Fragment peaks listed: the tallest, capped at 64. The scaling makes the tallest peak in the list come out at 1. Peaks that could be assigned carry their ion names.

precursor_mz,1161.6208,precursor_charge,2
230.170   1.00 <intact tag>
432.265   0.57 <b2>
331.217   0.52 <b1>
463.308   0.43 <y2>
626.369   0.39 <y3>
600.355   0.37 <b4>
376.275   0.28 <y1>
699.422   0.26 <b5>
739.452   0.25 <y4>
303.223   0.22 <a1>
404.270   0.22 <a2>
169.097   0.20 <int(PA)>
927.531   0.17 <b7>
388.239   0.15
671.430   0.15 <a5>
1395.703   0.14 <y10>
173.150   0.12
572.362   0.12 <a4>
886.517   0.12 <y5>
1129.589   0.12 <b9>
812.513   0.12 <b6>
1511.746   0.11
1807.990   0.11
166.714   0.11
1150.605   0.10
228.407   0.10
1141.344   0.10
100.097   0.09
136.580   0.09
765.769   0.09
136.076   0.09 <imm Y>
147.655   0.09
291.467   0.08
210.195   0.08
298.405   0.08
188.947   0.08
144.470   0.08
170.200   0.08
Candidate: (+229.16)-TTPAVLDSDGSYFLYSK(+229.16), 0.99
PTMs: a TMT 6/10/11-plex tag on the N-terminus and a TMT 6/10/11-plex tag on K17; Chemical formula: C101[13C]8H166N20[15N]2O33; Precursor mass error: +3.2 ppm; Share of listed intensity explained: 77%; Backbone bonds with an ion: 12 of 16; Source protein: Immunoglobulin heavy constant mu (IGHM, G1THZ6); Position in protein: 283-299; Species: Oryctolagus cuniculus; Residues whose order the peaks leave open: P3-A4, S8-D9, G10-Y12

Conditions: Sample: Oryctolagus cuniculus. Sample details: strain: New Zealand White; material: left ventricular myocardium; tmt channels: daunorubicin-treated and saline control, 3 animals each. Enzyme: trypsin. Run on Q Exactive, fragmented with HCD.